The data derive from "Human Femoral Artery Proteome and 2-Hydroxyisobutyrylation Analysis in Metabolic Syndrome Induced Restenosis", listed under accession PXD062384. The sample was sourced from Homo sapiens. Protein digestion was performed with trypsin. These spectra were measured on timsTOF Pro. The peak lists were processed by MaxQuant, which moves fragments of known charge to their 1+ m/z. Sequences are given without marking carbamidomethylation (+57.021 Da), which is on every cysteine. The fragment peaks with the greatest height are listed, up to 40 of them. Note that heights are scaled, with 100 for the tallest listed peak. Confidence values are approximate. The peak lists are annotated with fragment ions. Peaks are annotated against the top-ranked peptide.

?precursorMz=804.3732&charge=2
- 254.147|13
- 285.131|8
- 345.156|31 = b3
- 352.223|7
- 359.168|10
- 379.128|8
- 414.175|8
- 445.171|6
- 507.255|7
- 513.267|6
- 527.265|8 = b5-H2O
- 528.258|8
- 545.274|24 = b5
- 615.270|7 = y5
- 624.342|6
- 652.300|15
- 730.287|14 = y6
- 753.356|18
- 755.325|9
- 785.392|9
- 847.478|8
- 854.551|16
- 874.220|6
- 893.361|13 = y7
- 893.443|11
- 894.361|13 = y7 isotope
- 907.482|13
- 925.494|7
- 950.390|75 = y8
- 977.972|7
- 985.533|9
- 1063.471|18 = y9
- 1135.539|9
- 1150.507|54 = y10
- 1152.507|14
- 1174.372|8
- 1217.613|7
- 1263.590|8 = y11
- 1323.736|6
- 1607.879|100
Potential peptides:
#1 ACLISLGYDVEN(-nh3)DR - fair, 70%
Measured neutral mass: 1606.732 Da